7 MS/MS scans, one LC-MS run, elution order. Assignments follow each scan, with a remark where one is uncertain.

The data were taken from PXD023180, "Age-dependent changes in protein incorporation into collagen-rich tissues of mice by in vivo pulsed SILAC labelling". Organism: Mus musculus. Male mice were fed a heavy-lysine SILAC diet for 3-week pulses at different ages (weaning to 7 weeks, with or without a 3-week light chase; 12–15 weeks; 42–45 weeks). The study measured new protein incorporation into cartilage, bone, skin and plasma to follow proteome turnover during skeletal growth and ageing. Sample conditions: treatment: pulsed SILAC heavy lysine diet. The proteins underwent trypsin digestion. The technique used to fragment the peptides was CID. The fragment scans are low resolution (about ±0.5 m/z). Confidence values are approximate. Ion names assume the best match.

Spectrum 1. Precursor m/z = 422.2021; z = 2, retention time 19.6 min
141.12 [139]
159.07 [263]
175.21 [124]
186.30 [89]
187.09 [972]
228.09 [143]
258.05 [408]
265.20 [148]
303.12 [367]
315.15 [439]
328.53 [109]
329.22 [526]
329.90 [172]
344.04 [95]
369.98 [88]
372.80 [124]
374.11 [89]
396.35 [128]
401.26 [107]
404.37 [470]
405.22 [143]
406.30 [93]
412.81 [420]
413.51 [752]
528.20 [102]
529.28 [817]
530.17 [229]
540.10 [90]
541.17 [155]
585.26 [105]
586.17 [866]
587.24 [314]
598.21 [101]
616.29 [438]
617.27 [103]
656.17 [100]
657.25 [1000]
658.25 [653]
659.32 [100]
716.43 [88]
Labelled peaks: y1 +R (175.21) | y2 +Q (303.12) | y4 +PE (529.28) | y4^2 (265.20) | y5 +G (586.17) | b3 +GAE (258.05) | b4 +G (315.15) | b6 +PE (541.17) | parent-H2O^2 (413.51) | y4 iso1 (530.17) | y5 iso1 (587.24)
Plausible peptides:
* GAEGPEQR	uncertain, 45%
* GEAGPEQR	outside chance, 35%
* EQGPQER	outside chance, 10%

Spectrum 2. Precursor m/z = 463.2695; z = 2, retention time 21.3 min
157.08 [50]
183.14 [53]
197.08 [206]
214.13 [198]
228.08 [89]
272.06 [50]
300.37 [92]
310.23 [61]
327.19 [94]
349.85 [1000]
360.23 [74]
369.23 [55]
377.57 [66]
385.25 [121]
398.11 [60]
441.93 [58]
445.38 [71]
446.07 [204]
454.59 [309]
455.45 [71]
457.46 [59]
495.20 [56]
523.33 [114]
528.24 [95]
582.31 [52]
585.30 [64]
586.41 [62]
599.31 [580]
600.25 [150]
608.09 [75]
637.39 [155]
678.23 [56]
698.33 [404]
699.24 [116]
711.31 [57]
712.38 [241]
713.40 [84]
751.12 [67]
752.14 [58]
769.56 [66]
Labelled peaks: y5 (528.24) | y6 +A (599.31) | y6^2 (300.37) | y7 +V (698.33) | y7^2 (349.85) | y8^2 +A (385.25) | b2 +RA (228.08) | b3 +V (327.19) | b4 +A (398.11) | y1-H2O (157.08) | y2-H2O (214.13) | y6-NH3 (582.31) | b3-NH3 (310.23) | parent-H2O^2 (454.59) | y6 iso1 (600.25) | y7 iso1 (699.24)
Plausible peptides:
* RAVAAQPGR	probable, 90%
* GRIPVNNR	outside chance, 5%
Precursor error: -1.0 ppm
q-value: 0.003
Order not fixed by the main ion series: A5-R9

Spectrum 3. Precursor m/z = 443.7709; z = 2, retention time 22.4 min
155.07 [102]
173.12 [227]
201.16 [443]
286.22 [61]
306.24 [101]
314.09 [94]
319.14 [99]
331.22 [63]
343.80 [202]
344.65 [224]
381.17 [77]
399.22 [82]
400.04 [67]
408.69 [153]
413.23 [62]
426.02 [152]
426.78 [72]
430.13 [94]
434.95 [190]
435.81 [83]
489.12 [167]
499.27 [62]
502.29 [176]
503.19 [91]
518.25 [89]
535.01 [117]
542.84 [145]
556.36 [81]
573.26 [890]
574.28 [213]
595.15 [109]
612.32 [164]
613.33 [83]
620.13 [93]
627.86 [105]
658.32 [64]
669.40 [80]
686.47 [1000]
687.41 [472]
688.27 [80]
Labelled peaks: y4 (502.29) | y5 +A (573.26) | y6 +I (686.47) | y6^2 (343.80) | b2 +AE (201.16) | b3 +I (314.09) | b5 +AN (499.27) | b6 +I (612.32) | y5-NH3 (556.36) | y6-NH3 (669.40) | a2 (173.12) | a3 (286.22) | parent-H2O^2 (434.95) | y5 iso1 (574.28) | b6 iso1 (613.33) | y6 iso1 (687.41)
Plausible peptides:
* AEIANIKK	secure, 99%
Precursor error: -1.3 ppm
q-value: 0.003
Order not fixed by the main ion series: A1-E2

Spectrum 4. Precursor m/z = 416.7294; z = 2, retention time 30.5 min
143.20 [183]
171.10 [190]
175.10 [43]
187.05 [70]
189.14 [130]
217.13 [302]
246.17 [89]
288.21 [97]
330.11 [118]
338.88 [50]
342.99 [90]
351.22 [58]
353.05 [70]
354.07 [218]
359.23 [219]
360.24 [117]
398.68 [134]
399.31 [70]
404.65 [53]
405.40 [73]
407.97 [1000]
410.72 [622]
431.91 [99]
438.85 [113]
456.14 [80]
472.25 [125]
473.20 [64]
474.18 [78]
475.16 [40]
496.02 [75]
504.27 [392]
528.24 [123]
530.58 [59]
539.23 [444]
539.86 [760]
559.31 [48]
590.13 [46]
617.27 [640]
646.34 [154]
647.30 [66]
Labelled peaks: y1 +R (175.10) | y2 +A (246.17) | y3 +L (359.23) | y4 +L (472.25) | y6 +SS (646.34) | b2 +AD (187.05) | b5 +SSL (474.18) | b5-H2O (456.14) | parent-H2O^2 (407.97) | y6 iso1 (647.30)
Plausible peptides:
* ADSSLLAR	secure, 99%
Precursor error: -0.9 ppm
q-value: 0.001
Order not fixed by the main ion series: A1-D2

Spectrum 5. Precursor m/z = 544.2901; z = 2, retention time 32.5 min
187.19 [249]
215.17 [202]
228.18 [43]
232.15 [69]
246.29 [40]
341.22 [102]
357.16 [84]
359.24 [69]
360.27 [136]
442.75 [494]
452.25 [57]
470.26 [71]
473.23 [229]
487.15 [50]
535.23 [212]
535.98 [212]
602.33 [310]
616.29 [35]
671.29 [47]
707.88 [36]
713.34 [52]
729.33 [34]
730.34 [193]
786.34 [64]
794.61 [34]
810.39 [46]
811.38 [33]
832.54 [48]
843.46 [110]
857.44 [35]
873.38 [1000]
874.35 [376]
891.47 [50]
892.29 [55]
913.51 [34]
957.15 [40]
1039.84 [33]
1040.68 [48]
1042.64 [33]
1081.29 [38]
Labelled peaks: y2 +GR (232.15) | y4 +GA (360.27) | y5 +L (473.23) | y6 +E (602.33) | y8 +SP (786.34) | y9 +S (873.38) | b2 +TL (215.17) | b10 (913.51) | y7-H2O^2 (341.22) | a2 (187.19) | parent-H2O^2 (535.23) | y9 iso1 (874.35)
Plausible peptides:
* TLSSPELGAGR	probable, 90%
Precursor error: -1.2 ppm
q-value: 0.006
Order not fixed by the main ion series: T1-L2, S4-P5, G8-A9

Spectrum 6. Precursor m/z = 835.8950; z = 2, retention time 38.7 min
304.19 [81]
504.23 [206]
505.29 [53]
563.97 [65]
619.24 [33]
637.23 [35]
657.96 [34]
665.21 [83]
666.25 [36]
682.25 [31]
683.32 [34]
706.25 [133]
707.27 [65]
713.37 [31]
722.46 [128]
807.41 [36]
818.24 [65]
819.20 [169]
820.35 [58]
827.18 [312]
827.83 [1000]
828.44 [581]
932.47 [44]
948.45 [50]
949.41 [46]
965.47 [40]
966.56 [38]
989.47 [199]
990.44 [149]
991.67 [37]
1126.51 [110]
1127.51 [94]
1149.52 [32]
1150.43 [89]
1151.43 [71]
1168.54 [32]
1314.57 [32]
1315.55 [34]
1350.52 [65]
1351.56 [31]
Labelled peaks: y2 +ER (304.19) | y4 +AE (504.23) | y5 +D (619.24) | y6 +S (706.25) | y7 +I (819.20) | y8 +L (932.47) | y9 +G (989.47) | y10 +H (1126.51) | y10^2 (563.97) | y12 +GM (1314.57) | y12^2 (657.96) | y13^2 +E (722.46) | b6 (682.25) | b9 +GLI (965.47) | y13-H2O^2 (713.37) | b6-NH3 (665.21) | b9-NH3 (948.45) | b11-H2O (1149.52) | b11-NH3 (1150.43) | b13-NH3 (1350.52) | parent-H2O^2 (827.18) | parent-NH3^2 (827.83) | y4 iso1 (505.29) | b6-NH3 iso1 (666.25) | y6 iso1 (707.27) | y7 iso1 (820.35) | y9 iso1 (990.44) | y10 iso1 (1127.51) | b11-NH3 iso1 (1151.43) | b13-NH3 iso1 (1351.56)
Plausible peptides:
* QVEGMHGLISDAEER	secure, 99%
Precursor error: +1.5 ppm
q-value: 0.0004
Order not fixed by the main ion series: Q1-V2, G4-M5, A12-E13, E14-R15

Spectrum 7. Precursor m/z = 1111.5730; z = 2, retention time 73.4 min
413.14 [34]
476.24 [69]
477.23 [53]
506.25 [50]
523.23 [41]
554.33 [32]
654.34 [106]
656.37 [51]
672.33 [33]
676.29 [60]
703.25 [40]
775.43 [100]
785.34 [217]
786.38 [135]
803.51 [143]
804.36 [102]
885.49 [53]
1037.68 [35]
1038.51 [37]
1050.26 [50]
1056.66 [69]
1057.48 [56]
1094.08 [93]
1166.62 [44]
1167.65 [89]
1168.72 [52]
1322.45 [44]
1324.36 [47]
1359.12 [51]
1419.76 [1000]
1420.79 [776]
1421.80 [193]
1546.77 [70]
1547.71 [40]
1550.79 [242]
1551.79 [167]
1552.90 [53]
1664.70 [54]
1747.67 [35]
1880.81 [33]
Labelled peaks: y4 (476.24) | y6 +TV (676.29) | y7 +V (775.43) | y9 +YV (1037.68) | y10 +E (1166.62) | y13 +PGV (1419.76) | y14 +M (1550.79) | b6 (672.33) | b7 +M (803.51) | b10 +PGV (1056.66) | b14 (1546.77) | b6-H2O (654.34) | b7-H2O (785.34) | b10-H2O (1038.51) | b11-H2O (1167.65) | b10 iso1 (1057.48) | b11-H2O iso1 (1168.72) | y13 iso1 (1420.79) | b14 iso1 (1547.71) | y14 iso1 (1551.79)
Plausible peptides:
* TQLTDLMPGVEYVVTVTAER	probable, 90%
Precursor error: +0.6 ppm
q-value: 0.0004
Order not fixed by the main ion series: T1-L6, P8-V10, Y12-V13, T15-V16, T17-R20